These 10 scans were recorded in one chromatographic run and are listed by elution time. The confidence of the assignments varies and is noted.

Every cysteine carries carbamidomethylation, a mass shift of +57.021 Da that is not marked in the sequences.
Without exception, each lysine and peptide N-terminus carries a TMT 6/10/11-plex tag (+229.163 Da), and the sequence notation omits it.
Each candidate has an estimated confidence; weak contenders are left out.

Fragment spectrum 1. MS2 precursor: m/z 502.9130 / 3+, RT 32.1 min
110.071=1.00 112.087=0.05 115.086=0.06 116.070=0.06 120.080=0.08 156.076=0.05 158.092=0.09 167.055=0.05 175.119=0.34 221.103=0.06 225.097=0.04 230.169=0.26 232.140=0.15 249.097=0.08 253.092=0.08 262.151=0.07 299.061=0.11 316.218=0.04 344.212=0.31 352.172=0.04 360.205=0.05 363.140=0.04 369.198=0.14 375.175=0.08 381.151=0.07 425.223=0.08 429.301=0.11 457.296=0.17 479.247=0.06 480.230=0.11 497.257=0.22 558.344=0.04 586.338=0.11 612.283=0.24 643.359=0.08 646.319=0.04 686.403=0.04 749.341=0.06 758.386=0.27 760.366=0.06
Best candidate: NLEGN[Deamidated]HDQHGR
Est. probability: 99%
Other possibilities: none close
Explained peaks: 110.07 imm. H, 175.12 y1, 344.21 b1, 758.39 b5, 230.17 cleaved tag, 612.28 y5, 497.26 y4, 457.30 b2, 232.14 y2, 369.20 y3, 586.34 b3, 429.30 a2, 480.23 y4-NH3, 158.09 y1-NH3, 375.18 y6++, 643.36 b4, 253.09 internal-N[Deamidated]H, 381.15 internal-HDQ, 749.34 y6, 479.25 y4-H2O, 112.09 imm. R-NH3, 352.17 y3-NH3, 225.10 internal-N[Deamidated]H-CO, 558.34 a3, 316.22 a1

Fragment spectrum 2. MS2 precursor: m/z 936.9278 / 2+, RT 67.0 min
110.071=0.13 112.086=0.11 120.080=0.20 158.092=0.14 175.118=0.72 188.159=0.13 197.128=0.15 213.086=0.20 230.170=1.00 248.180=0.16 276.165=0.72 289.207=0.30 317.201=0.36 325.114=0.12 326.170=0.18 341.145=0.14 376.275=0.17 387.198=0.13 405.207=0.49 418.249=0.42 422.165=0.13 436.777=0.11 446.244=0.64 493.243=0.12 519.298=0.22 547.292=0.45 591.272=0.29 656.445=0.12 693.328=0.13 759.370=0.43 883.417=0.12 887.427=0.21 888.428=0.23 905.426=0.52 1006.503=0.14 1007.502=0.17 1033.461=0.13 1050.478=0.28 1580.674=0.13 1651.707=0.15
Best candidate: SETPDQFM[Oxidation]TADETR
Est. probability: 99%
Other possibilities: none close
Explained peaks: 230.17 cleaved tag, 175.12 y1, 276.17 y2, 446.24 b2, 405.21 y3, 547.29 b3, 759.37 b5, 418.25 a2, 317.20 b1, 289.21 a1, 591.27 y5, 1050.48 y9-CH4SO, 888.43 b6 isotope, 519.30 a3, 887.43 b6, 120.08 imm. F, 213.09 internal-PD, 158.09 y1-NH3, 341.15 internal-PDQ, 387.20 y3-H2O, 112.09 imm. R-NH3

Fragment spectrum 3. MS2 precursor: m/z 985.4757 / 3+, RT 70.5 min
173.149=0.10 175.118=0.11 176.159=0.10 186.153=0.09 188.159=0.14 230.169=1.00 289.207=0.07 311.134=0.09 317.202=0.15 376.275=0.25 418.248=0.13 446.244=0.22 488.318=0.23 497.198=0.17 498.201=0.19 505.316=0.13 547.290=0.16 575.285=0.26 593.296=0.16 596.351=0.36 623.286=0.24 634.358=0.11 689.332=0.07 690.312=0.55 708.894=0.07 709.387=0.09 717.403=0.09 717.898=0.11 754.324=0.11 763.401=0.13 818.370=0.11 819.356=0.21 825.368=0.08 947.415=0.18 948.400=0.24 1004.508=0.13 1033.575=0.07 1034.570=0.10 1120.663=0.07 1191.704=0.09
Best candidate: SEENEEPMETDQN[Deamidated]AKEEEK
Est. probability: 50%
Other possibilities: SEEN[Deamidated]EEPMETDQNAKEEEK, 25%; SEENEEPMETDQNAKEEEK at M+1, 15%
Explained peaks (first sequence): 230.17 cleaved tag, 596.35 y6++, 575.29 b3, 376.28 y1, 446.24 b2, 947.42 b6, 547.29 a3, 317.20 b1, 418.25 a2, 1004.51 y13++, 763.40 y4, 505.32 y2, 717.90 y8++, 818.37 b5, 634.36 y3, 709.39 y8-NH3++, 1191.70 y6, 708.89 y8-H2O++, 689.33 b4, 289.21 a1, 1120.66 y5

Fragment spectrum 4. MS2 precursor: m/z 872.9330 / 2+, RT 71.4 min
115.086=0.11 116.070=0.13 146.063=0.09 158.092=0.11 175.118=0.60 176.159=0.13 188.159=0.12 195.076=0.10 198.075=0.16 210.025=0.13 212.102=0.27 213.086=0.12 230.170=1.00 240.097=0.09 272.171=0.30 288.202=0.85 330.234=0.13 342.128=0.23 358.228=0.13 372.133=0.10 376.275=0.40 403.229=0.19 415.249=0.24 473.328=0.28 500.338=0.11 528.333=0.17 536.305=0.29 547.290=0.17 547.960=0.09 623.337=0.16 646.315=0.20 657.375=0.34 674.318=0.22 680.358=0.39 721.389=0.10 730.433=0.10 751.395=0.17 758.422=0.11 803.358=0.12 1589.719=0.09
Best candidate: QGIETPEDQN[Deamidated]DLR
Est. probability: 95%
Other possibilities: none close
Explained peaks: 230.17 cleaved tag, 288.20 y2, 175.12 y1, 657.38 b4, 415.25 b2, 342.13 internal-PED, 646.32 y5, 403.23 y3, 528.33 b3, 358.23 b1, 330.23 a1, 500.34 a3, 758.42 b5, 158.09 y1-NH3

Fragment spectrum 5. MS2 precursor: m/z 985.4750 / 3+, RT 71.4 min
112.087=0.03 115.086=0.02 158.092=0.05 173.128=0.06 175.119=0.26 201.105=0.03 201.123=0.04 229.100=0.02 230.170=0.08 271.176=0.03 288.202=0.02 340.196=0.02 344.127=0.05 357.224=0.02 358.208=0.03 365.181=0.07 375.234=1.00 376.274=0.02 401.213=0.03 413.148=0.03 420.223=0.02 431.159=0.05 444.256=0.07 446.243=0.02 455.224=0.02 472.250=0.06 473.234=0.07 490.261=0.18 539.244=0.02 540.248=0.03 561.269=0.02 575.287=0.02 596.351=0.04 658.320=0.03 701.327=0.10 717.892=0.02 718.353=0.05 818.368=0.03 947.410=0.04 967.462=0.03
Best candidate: SEENEEPMETDQN[Deamidated]AKEEEK
Est. probability: 65%
Other possibilities: SEENEEPMETDQNAKEEEK at M+1, 10%; something unlisted, 25%
The 1 Da shift has two readings: isotope or deamidation.
Explained peaks (first sequence): 230.17 cleaved tag, 947.41 b6, 596.35 y6++, 818.37 b5, 376.27 y1, 575.29 b3, 717.89 y8++, 446.24 b2

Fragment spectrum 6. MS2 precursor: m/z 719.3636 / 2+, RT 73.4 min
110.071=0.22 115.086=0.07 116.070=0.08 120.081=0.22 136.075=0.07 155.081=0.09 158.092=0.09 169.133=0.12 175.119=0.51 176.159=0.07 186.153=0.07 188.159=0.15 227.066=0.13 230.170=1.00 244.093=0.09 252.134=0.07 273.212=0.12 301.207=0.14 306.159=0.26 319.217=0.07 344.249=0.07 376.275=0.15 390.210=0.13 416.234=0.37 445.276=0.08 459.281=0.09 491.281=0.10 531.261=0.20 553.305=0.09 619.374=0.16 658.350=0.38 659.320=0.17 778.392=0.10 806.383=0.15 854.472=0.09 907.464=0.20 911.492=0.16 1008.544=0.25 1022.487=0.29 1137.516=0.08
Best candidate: AN[Deamidated]DQFLESQR
Est. probability: 99%
Other possibilities: none close
Explained peaks: 230.17 cleaved tag, 175.12 y1, 416.23 b2, 1022.49 y8, 120.08 imm. F, 531.26 b3, 907.46 y7, 659.32 b4, 806.38 b5, 301.21 b1, 390.21 y3, 273.21 a1, 778.39 a5, 158.09 y1-NH3, 1137.52 y9

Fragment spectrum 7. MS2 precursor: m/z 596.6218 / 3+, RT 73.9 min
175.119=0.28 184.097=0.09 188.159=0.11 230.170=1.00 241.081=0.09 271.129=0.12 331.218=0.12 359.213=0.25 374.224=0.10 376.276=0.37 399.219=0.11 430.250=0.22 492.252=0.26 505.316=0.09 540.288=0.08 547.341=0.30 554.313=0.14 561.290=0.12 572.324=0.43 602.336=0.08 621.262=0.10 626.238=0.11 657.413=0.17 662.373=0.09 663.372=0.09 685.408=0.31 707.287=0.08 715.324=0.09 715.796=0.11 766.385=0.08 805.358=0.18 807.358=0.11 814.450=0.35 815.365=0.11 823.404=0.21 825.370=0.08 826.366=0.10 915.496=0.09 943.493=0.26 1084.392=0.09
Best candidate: EAMEDGEIDGNK, carrying a sodium ion in place of a proton (+21.982 Da) at an undetermined site
Est. probability: 90%
Other possibilities: none close
Explained peaks: 230.17 cleaved tag, 376.28 y1, 547.34 y3, 492.25 y7++, 359.21 b1, 430.25 b2, 805.36 b5, 331.22 a1, 561.29 b3, 662.37 y4, 715.32 y11++

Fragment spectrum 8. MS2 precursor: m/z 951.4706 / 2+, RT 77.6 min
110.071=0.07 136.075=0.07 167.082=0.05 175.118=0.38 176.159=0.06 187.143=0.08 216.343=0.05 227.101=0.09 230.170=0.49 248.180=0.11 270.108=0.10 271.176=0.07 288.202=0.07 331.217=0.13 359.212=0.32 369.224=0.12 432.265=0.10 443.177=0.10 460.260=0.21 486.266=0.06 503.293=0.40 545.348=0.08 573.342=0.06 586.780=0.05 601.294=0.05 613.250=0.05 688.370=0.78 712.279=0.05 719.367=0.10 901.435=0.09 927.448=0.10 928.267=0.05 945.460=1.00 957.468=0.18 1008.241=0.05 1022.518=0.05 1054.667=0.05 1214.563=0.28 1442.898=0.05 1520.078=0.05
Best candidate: ETLDPGDPETN[Deamidated]NTIR
Est. probability: 99%
Other possibilities: none close
Explained peaks: 945.46 y8, 688.37 b4, 230.17 cleaved tag, 503.29 y4, 175.12 y1, 359.21 b1, 1214.56 y11, 460.26 b2, 957.47 b7, 331.22 a1, 927.45 y8-H2O, 432.27 a2, 270.11 internal-DPG, 719.37 y6, 443.18 internal-DPET, 227.10 internal-PE, 545.35 a3, 271.18 y2-NH3, 288.20 y2, 573.34 b3, 486.27 y4-NH3, 601.29 y5-NH3

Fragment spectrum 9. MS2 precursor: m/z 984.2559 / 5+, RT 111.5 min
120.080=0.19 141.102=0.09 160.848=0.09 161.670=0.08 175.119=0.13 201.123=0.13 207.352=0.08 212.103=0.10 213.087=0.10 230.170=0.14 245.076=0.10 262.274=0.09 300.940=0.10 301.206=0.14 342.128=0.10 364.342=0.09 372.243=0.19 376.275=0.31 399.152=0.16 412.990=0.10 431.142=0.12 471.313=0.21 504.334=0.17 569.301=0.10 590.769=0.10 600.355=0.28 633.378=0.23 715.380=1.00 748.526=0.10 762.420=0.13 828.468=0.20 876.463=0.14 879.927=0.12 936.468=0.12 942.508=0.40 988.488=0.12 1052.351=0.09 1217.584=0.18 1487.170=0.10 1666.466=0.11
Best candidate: AAVEDINPADDPNNQGEDEFEEAEQVREENLPDENEEQK at M+3
Est. probability: 80%
Other possibilities: something unlisted, 20%
Explained peaks: 715.38 b5, 942.51 b7, 376.28 y1, 600.36 b4, 633.38 y3, 471.31 b3, 828.47 b6, 120.08 imm. F, 372.24 b2, 1217.58 y8, 504.33 y2, 399.15 internal-PADD, 876.46 y5, 301.21 b1, 230.17 cleaved tag, 762.42 y4, 431.14 internal-GEDE, 212.10 internal-NP, 342.13 internal-PDE, 213.09 internal-DP, 245.08 internal-ED

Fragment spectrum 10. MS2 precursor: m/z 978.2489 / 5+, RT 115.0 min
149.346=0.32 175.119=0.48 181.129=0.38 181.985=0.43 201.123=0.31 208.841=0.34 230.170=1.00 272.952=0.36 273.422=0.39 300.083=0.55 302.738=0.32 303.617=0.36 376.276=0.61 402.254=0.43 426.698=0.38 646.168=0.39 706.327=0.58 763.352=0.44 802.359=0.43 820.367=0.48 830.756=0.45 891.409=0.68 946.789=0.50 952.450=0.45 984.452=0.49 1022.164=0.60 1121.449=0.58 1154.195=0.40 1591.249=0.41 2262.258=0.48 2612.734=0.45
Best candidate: MESEGGADDSAEEGDLLDDDDNEDRGDDQLELIKDDEK at M+2
Est. probability: 55%
Other possibilities: something unlisted, 45%
Explained peaks: 230.17 cleaved tag, 891.41 b7, 376.28 y1, 706.33 b4, 1121.45 b9, 820.37 b6, 830.76 y17+++, 763.35 b5, 802.36 b6-H2O

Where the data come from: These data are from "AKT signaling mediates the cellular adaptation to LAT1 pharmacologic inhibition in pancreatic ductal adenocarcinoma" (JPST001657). The sample originates from Homo sapiens. The study asks how pancreatic cancer cells adapt to pharmacologic inhibition of the amino acid transporter LAT1. MIA PaCa-2 cells were treated with the LAT1 inhibitor JPH203, and a second experiment combined it with the AKT inhibitor MK-2206. Each experiment is one TMT-multiplexed set: the phosphoproteomics set was enriched by IMAC and run as several fractions, and the combination set was run as two runs. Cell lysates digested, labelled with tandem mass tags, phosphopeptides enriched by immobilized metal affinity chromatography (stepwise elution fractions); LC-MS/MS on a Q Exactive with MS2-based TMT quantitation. Experimental condition: strain: MIA PaCa-2; material: cells. The proteins had been digested by trypsin. The instrument in this experiment was Q Exactive.